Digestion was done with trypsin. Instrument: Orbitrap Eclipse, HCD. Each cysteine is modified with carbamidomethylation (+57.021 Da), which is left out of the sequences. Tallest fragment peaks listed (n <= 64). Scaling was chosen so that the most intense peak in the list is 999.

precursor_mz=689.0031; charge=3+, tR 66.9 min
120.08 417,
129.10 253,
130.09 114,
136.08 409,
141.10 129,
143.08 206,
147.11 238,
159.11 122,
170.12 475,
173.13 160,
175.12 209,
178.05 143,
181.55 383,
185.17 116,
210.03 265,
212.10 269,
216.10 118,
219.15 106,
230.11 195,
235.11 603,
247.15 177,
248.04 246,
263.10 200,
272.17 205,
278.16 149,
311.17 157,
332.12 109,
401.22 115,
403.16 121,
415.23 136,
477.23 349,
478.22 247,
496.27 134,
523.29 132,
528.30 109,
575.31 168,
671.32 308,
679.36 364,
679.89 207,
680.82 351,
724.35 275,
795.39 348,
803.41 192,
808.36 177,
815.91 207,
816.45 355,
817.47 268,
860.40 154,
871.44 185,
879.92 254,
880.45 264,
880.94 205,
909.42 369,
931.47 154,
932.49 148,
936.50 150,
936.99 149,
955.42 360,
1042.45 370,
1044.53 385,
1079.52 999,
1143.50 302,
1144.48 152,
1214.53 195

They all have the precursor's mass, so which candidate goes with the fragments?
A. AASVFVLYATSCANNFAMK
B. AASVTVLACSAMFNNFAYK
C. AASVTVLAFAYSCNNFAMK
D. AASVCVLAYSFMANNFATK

Answer: A, AASVFVLYATSCANNFAMK. b and y ions matched to peaks: 13 for A, 3 for B, 6 for C and 3 for D.

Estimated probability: 0.99
Ion assignments:
ion	m/z
y1	147.11
y2	278.16
y4	496.27
y6	724.35
y7	795.39
y8	955.42
y8^2+	478.22
y9	1042.45
y10	1143.50
y11	1214.53
b2	143.08
b3	230.11
b6	575.31
y1-H2O	129.10
y1-NH3	130.09
y15-NH3^2+	860.40
y16-H2O^2+	909.42
b3-H2O	212.10
b4-H2O	311.17
Imm-F	120.08
Imm-Y	136.08